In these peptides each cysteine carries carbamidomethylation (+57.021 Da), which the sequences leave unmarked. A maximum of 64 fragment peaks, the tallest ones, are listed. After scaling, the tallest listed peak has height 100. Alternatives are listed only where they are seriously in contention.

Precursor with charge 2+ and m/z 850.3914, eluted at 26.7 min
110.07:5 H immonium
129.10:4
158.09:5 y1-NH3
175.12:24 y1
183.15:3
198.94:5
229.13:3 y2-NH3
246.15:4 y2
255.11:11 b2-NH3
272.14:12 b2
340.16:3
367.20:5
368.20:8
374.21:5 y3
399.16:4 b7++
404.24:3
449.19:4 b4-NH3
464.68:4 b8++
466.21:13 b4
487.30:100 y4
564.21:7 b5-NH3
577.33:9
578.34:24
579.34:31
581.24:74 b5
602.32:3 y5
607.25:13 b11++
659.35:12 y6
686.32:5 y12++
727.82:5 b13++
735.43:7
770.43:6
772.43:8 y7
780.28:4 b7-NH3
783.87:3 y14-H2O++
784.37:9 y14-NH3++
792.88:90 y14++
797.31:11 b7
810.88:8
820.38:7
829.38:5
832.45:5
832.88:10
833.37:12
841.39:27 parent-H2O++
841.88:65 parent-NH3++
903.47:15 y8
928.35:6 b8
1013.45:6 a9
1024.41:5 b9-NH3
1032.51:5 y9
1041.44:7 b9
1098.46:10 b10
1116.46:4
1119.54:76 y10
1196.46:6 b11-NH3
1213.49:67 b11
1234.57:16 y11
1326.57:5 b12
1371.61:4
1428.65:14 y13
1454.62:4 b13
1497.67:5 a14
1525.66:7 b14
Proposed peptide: DRGHDSEMIGDLQAR (confidence 0.99)
Modified residues: none; Elemental formula: C67H110N24O26S; Theoretical neutral mass: 1698.7744 Da; Intensity explained: 83%; Bonds covered: 14 of 14; Protein: Rho-associated protein kinase 1 (ROCK1, Q13464); Protein positions: 616-630; Protein's organism: Homo sapiens; Stretches of unproven order: none

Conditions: The sample comes from Homo sapiens. Conditions of this sample: strain: HEK293; material: cells; extract: total proteome; method: SILAC labelling; fraction: 08. For digestion, trypsin was used. These are HCD spectra.